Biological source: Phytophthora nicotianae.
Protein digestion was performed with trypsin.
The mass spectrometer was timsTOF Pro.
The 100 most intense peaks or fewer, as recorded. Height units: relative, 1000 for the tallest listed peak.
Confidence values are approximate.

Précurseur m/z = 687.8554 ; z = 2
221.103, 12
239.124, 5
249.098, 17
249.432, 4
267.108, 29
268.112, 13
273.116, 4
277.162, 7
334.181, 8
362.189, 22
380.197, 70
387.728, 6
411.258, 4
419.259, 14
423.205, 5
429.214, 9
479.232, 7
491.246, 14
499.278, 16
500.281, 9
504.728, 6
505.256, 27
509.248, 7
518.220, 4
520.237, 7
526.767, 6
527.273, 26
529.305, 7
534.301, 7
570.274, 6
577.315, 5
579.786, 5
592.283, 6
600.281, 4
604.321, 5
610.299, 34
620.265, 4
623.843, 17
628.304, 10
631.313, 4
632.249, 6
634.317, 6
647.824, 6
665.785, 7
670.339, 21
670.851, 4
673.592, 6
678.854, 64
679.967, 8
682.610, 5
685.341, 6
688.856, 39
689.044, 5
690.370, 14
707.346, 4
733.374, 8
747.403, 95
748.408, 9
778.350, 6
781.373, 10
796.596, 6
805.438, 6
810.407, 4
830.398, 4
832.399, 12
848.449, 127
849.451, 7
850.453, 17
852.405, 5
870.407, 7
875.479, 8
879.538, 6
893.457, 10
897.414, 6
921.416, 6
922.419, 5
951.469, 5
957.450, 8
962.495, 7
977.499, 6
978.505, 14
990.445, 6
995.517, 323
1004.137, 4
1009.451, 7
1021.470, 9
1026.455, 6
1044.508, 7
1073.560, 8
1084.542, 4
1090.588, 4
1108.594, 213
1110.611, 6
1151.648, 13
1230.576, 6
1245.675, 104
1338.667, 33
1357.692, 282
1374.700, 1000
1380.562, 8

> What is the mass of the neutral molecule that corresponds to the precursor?
1373.696 Da; that is (m/z − 1.00728) times 2.

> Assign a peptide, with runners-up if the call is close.
1) EHIFTGNASSLAK	0.99

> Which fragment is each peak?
[(1374.70, "prec"), (995.52, "y10"), (1108.59, "y11"), (848.45, "y9"), (1245.68, "y12"), (747.40, "y8"), (380.20, "b3"), (678.85, "prec-H2O++"), (610.30, "b5-H2O"), (267.11, "b2"), (362.19, "b3-H2O"), (249.10, "b2-H2O"), (690.37, "y7"), (978.51, "y10-NH3"), (628.30, "b5"), (781.37, "b7-H2O"), (748.41, "y8 13C"), (957.45, "b9"), (509.25, "b4-H2O"), (849.45, "y9 13C"), (870.41, "b8"), (479.23, "b9++"), (685.34, "b6"), (977.50, "y10-H2O"), (1026.46, "b10-H2O"), (570.27, "b11-H2O++"), (852.41, "b8-H2O"), (1090.59, "y11-H2O")]

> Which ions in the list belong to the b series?
b2, b3, b5, b6, b8 and b9.

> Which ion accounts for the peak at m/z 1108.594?
Assignment for m/z 1108.594: y11, i.e. the last 11 residues (IFTGNASSLAK), charge 1+.